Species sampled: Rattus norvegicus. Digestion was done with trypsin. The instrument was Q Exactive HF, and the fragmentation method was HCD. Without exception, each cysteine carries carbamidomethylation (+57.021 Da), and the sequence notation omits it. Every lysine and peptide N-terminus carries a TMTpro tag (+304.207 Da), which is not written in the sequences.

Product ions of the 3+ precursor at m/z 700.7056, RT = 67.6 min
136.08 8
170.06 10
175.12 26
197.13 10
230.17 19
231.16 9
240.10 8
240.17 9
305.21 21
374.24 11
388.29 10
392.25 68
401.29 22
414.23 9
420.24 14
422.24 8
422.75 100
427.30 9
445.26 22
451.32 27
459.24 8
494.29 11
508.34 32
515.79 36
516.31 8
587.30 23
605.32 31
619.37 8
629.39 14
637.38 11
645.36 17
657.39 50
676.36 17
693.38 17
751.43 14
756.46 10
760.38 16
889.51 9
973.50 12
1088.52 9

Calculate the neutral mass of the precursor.
Result 2099.095 Da; calc: (m/z − 1.00728) × 3.

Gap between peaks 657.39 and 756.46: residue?
Gap of 99.07 observed, consistent with residue mass 99.07 for valine (V).

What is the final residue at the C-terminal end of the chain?
That is arginine (R).

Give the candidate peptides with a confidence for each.
SPPAVQQDNVDEDLIR
Reliability: strong

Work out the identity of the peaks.
175.12 y1; 401.29 y3; 516.31 y4; 645.36 y5; 760.38 y6; 973.50 y8; 1088.52 y9; 392.25 b1; 657.39 b4; 756.46 b5; 629.39 a4; 305.21 intact tag

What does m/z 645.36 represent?
m/z 645.36 corresponds to y5, i.e. the last 5 residues (EDLIR), charge 1+.

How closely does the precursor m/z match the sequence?
The error is +6.2 ppm, given a calculated m/z of 700.7013.

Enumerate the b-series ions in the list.
b1, b4 and b5.